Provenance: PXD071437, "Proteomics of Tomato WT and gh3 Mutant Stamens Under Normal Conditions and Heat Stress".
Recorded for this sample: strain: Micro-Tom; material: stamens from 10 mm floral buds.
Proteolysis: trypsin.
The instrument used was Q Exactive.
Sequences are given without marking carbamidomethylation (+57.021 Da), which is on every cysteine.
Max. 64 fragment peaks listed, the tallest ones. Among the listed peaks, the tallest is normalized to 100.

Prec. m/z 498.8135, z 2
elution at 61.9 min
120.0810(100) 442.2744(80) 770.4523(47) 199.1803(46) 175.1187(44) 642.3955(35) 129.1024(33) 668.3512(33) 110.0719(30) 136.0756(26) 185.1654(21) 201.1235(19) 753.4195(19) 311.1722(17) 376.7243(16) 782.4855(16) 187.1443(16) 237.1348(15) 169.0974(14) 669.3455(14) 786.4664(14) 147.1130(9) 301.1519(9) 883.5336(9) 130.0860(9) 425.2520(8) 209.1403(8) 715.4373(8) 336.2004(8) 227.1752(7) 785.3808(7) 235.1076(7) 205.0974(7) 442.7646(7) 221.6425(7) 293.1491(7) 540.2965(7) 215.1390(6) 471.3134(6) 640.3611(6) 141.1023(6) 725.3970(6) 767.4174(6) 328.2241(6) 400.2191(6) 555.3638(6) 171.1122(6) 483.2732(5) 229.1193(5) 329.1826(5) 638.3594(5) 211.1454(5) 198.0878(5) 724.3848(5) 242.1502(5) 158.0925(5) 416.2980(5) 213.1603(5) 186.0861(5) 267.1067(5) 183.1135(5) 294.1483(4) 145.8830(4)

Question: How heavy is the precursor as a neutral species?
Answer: That works out to 995.612 Da: (m/z − 1.00728) × 2.

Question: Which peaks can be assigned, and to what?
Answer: 175.1187 -> y1, 221.6425 -> y4 2+, 555.3638 -> y5, 642.3955 -> y6, 770.4523 -> y7, 883.5336 -> y8, 227.1752 -> b2, 158.0925 -> y1-NH3, 425.2520 -> y4-NH3, 753.4195 -> y7-NH3, 376.7243 -> y7-H2O 2+, 199.1803 -> a2, 311.1722 -> internal LQS-H2O, 329.1826 -> internal LQS

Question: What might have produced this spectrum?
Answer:
#1 LLQSIPLGR (prob. 99%)

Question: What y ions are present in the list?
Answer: y1, y4, y5, y6, y7 and y8.

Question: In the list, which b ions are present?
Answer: b2.

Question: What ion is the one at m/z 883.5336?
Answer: m/z 883.5336 corresponds to y8, i.e. the last 8 residues (LQSIPLGR), charge 1+.